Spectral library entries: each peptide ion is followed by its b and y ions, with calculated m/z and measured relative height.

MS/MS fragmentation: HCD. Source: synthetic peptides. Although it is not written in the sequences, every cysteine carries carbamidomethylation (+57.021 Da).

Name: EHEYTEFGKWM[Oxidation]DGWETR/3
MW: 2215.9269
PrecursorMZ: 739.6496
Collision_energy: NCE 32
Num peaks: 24
175.12 36 y1
267.11 100 b2
276.17 47 y2
382.17 8 y6²⁺
395.16 4 b6²⁺
396.15 47 b3
405.21 12 y3
548.73 5 y8²⁺
559.21 7 b4
591.29 11 y4
612.78 10 y9²⁺
648.31 68 y5
660.26 8 b5
714.82 24 y11²⁺
763.34 37 y6
779.34 10 y12²⁺
789.30 8 b6
829.87 15 y13²⁺
910.37 24 y7
911.40 27 y14²⁺
936.37 4 b7
975.92 9 y15²⁺
1096.45 33 y8
1281.57 11 y10

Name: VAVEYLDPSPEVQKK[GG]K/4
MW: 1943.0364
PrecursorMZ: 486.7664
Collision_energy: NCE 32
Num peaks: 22
147.11 10 y1
171.11 20 b2
270.18 9 b3
372.74 4 y5²⁺
385.56 21 y9³⁺
389.25 9 y2
399.22 18 b4
437.26 3 y6²⁺
485.79 100 y7²⁺
517.35 7 y3
529.30 38 y8²⁺
562.29 20 b5
577.83 74 y9²⁺
635.34 15 y10²⁺
645.40 9 y4
675.37 4 b6
744.47 14 y5
773.42 1 y12²⁺
790.40 2 b7
873.52 6 y6
970.57 18 y7
1057.60 4 y8

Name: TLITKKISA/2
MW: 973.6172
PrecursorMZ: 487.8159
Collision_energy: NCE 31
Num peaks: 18
177.09 28 y2
215.14 100 b2
290.17 3 y3
324.21 5 y6²⁺
328.22 8 b3
343.23 8 b6²⁺
380.75 54 y7²⁺
418.27 28 y4
429.27 4 b4
437.29 20 y8²⁺
443.29 3 b8²⁺
546.36 29 y5
557.37 2 b5
647.41 84 y6
685.46 7 b6
760.49 77 y7
798.54 11 b7
873.58 3 y8